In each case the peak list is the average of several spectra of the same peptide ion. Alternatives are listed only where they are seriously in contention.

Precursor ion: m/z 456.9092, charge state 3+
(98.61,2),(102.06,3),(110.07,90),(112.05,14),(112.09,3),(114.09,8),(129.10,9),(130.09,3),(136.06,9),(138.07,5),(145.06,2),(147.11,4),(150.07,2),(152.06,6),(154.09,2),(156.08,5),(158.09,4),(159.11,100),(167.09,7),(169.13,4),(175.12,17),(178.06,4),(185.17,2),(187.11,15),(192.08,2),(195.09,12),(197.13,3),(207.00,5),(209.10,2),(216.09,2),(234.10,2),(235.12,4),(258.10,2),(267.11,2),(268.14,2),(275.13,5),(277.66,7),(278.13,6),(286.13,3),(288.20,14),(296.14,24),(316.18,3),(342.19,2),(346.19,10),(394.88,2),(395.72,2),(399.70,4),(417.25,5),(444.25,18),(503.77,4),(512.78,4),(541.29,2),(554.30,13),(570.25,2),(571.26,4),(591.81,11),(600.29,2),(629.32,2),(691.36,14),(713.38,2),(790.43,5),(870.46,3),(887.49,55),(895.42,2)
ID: SVTGHPVHHELR
P(correct): 0.99
Next best: none
Molecular formula: C59H93N21O17
Calculated monoisotopic mass: 1367.7058 Da
Source protein: Galactoside O-acetyltransferase (lacA, P07464)
Residues whose order the peaks leave open: S1-V2
Peak annotations:
102.06: imm E
110.07: imm H
112.09: imm R-NH3
158.09: y1-NH3
159.11: a2
167.09: internal GH-CO
169.13: internal PV-CO
175.12: y1
187.11: b2
195.09: internal GH
197.13: internal PV
235.12: internal HP
267.11: internal HE
275.13: internal HH
277.66: y4++
278.13: internal TGH-H2O
288.20: y2
296.14: internal TGH
346.19: y5++
394.88: y10+++
395.72: y6++
417.25: y3
444.25: y7++
503.77: y8-H2O++
512.78: y8++
541.29: y9++
554.30: y4
591.81: y10++
600.29: internal PVHHE
691.36: y5
713.38: internal PVHHEL
790.43: y6
870.46: y7-NH3
887.49: y7

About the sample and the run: The sample under study is from Escherichia coli. The experiment used HCD for fragmentation.